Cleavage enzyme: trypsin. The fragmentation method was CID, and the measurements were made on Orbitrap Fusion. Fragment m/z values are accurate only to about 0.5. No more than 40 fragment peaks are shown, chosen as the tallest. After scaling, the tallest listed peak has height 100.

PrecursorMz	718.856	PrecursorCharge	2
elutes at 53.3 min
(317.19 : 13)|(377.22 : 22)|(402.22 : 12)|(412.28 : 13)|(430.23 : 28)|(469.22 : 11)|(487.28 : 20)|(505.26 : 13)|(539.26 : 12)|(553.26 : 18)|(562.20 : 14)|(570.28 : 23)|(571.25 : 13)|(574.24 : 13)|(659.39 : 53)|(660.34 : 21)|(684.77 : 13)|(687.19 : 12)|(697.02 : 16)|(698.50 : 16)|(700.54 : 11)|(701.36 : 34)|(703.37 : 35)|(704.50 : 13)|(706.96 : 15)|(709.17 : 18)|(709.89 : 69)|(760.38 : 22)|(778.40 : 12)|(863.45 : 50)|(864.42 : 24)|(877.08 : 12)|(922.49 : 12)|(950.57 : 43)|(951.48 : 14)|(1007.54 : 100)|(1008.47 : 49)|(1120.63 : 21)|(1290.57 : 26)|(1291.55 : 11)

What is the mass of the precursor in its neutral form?
Result 1435.697 Da; calc: (m/z − 1.00728) × 2.

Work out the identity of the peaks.
m/z 377.22: y3
m/z 505.26: y4
m/z 562.20: y5
m/z 659.39: y6
m/z 863.45: y8
m/z 950.57: y9
m/z 1007.54: y10
m/z 1120.63: y11
m/z 317.19: b4
m/z 430.23: b5
m/z 487.28: b6
m/z 574.24: b7
m/z 778.40: b9
m/z 1290.57: b14
m/z 412.28: b5-H2O
m/z 469.22: b6-H2O
m/z 703.37: b8-H2O
m/z 760.38: b9-H2O
m/z 402.22: a5
m/z 709.89: precursor-H2O^2+
m/z 660.34: y6 isotope
m/z 704.50: b8-H2O isotope
m/z 864.42: y8 isotope
m/z 951.48: y9 isotope
m/z 1008.47: y10 isotope
m/z 1291.55: b14 isotope

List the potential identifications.
SGGDLGSFGPGQMVK
Confidence: very high, 99%

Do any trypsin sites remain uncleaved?
The peptide contains none.

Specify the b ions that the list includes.
b4, b5, b6, b7, b9 and b14.

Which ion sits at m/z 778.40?
The m/z 778.40 peak is b9, meaning the first 9 residues (SGGDLGSFG), charge 1+.

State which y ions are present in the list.
y3, y4, y5, y6, y8, y9, y10 and y11.